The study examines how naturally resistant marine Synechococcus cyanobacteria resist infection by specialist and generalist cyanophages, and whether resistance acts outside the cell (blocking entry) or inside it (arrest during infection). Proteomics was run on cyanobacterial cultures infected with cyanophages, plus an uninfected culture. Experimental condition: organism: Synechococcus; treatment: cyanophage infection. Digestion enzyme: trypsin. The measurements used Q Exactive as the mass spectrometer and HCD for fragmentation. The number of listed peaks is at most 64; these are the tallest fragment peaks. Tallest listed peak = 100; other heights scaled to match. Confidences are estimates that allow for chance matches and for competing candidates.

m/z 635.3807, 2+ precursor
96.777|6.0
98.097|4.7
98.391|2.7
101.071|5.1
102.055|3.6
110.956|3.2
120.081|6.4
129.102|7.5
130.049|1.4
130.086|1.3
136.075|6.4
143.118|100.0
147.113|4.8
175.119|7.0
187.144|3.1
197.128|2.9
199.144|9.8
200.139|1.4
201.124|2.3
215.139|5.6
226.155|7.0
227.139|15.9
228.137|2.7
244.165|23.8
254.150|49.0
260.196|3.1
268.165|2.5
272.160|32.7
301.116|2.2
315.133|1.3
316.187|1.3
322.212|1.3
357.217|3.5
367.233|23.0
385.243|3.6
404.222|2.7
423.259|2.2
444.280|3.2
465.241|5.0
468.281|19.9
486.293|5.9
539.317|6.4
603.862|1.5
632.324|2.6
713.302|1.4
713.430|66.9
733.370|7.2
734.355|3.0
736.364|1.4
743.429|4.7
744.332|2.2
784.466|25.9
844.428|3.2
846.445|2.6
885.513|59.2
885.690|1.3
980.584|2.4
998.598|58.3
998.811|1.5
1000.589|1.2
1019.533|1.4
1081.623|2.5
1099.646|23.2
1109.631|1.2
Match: [Carbamidomethyl]-ITLTAPVLSAAR (0.80); alternatively none of these (0.20)
Ions assigned: 143.118 is a(1), 713.430 is y(7), 885.513 is y(9), 998.598 is y(10), 254.150 is b(2)-H2O, 272.160 is b(2), 784.466 is y(8), 244.165 is a(2), 1099.646 is y(11), 367.233 is b(3)-H2O, 468.281 is b(4)-H2O, 175.119 is y(1), 539.317 is b(5)-H2O, 486.293 is b(4), 215.139 is internal TL, 385.243 is b(3), 357.217 is y(7)(2+), 187.144 is internal TL-CO, 197.128 is internal PV, 404.222 is y(4), 268.165 is internal APV, 980.584 is y(10)-H2O, 201.124 is internal LS, 316.187 is internal TLT